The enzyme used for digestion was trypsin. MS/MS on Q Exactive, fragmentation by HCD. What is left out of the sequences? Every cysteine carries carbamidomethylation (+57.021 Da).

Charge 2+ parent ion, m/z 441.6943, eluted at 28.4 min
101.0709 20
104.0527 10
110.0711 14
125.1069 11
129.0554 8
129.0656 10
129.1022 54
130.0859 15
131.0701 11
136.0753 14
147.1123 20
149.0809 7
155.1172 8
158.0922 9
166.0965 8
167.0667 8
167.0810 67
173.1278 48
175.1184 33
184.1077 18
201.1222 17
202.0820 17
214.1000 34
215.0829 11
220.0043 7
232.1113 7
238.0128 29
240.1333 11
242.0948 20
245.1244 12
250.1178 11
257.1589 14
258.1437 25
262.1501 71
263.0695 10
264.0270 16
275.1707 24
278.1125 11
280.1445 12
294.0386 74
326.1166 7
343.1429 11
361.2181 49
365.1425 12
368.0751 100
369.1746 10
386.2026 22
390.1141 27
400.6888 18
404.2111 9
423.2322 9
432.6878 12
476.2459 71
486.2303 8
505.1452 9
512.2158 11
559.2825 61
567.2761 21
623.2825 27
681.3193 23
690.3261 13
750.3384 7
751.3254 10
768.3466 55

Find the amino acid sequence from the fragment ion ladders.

The 2+ precursor at m/z 441.6943 corresponds to a neutral mass of 881.374 Da.

y ions, from the C-terminus, starting at water plus a proton (19.018):
y1 175.1184: +156.1006 = R
y2 262.1501: +87.0317 = S
y3 361.2181: +99.0680 = V
y4 476.2459: +115.0278 = D
y5 623.2825: +147.0366 = M(+15.99)
MH+ - last y ion: 259.10 = possibly C(+57.02) + V, or M + Q (order not shown)

These singly charged ions give only part of the sequence: (259.10 Da)M[Oxidation]DVSR.

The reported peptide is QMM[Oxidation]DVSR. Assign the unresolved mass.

QM weighs 259.099, for the gap of 259.10.
Whole peptide: calculated 881.374 Da, measured 881.374.

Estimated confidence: 0.99
Peak labels:
101.0709: a1
104.0527: M immonium
158.0922: y1-NH3
175.1184: y1
232.1113: a2
242.0948: b2-H2O
245.1244: y2-NH3
262.1501: y2
343.1429: b3-CH4SO
361.2181: y3
390.1141: b3-NH3
432.6878: p-H2O^2
476.2459: y4
505.1452: b4-NH3
559.2825: y5-CH4SO
623.2825: y5
690.3261: y6-CH4SO
Further peaks fit a co-eluting peptide: LSNYEQK, 2+, precursor 441.22. Ions: y1 147.1123, b2 201.1222, y2 275.1707, y3 404.2111, y4 567.2761, y5 681.3193, y6 768.3466